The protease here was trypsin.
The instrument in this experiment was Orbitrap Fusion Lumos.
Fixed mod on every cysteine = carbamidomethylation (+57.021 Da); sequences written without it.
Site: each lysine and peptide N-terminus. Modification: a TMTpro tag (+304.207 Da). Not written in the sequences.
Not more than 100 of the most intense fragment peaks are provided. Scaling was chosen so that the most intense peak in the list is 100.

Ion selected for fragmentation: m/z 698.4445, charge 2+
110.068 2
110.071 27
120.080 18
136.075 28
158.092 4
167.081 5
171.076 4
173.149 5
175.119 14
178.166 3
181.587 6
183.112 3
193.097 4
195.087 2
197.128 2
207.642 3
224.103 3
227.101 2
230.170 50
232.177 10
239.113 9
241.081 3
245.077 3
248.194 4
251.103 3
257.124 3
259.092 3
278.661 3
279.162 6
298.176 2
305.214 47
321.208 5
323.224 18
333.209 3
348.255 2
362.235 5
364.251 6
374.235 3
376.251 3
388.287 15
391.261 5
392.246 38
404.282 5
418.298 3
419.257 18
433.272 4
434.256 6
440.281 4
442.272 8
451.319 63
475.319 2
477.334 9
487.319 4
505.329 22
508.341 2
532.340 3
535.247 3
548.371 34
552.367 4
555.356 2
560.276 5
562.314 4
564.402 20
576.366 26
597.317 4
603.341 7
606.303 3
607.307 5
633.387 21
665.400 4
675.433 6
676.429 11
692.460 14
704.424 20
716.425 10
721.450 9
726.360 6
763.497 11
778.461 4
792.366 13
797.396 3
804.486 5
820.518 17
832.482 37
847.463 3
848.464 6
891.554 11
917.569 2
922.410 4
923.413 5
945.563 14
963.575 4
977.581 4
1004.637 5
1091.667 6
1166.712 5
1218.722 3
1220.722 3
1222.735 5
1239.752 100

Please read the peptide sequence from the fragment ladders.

Converting the precursor at m/z 698.4445 (2+) to neutral mass gives 1394.874 Da.

Series: y; read from: C-terminus; start: water plus a proton (19.018):
y1 451.319: +432.301 = K(+304.21)
y2 564.402: +113.083 = L/I
y3 692.460: +128.058 = Q
y4 763.497: +71.037 = A
y5 820.518: +57.021 = G
y6 891.554: +71.036 = A
y7 1004.637: +113.083 = L/I
Last y ion to whole peptide (MH+): 391.24 = S with the terminal +304.21

Beginning at a proton (1.007), read the b ions from the N-terminus:
b1 392.246: +391.239 = S with the terminal +304.21
b2 505.329: +113.083 = L/I
b3 576.366: +71.037 = A
b4 633.387: +57.021 = G
b5 704.424: +71.037 = A
b6 832.482: +128.058 = Q
b7 945.563: +113.081 = L/I
What is left from the last b ion to MH+ less water: 432.31 = K(+304.21)

matched_peptide = SLAGAQLK; calculated_mass = 1394.874 Da. The steps do not tell L from I, so the letters chosen there are not shown by the ladders.

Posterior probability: 99%
Ion assignments: 451.32: y1 | 564.40: y2 | 692.46: y3 | 763.50: y4 | 820.52: y5 | 891.55: y6 | 1004.64: y7 | 392.25: b1 | 505.33: b2 | 576.37: b3 | 633.39: b4 | 704.42: b5 | 832.48: b6 | 945.56: b7 | 675.43: y3-NH3 | 487.32: b2-H2O | 364.25: a1 | 477.33: a2 | 548.37: a3 | 676.43: a5 | 804.49: a6 | 917.57: a7 | 257.12: int(GAQ) | 305.21: whole tag